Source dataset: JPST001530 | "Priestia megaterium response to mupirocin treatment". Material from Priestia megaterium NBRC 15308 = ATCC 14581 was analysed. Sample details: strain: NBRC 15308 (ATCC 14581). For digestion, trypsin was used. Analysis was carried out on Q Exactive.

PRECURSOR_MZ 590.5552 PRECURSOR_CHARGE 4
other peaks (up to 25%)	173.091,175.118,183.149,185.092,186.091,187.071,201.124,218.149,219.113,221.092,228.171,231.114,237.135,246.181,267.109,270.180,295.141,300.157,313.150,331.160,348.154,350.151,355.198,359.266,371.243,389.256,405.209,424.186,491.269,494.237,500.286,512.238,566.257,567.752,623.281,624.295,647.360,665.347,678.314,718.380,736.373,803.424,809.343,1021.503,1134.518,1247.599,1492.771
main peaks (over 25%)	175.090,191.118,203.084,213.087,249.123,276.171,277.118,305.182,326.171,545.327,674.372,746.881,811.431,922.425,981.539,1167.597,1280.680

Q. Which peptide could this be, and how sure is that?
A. MAFEFKLPDIGEGIHEGEIVK, 99%

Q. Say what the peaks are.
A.
246.181,y2
359.266,y3
545.327,y5
674.372,y6
811.431,y7
981.539,y9
491.269,y9²⁺
1167.597,y11
1280.680,y12
1492.771,y14
746.881,y14²⁺
803.424,y15²⁺
203.084,b2
350.151,b3
228.171,y2-H2O
175.090,a2
300.157,int IGE
326.171,int LPD
348.154,int AFE
389.256,int FKL
424.186,int FEF

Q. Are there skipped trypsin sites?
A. 1 missed, following K6.

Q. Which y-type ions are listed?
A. y2, y3, y5, y6, y7, y9, y11, y12, y14 and y15.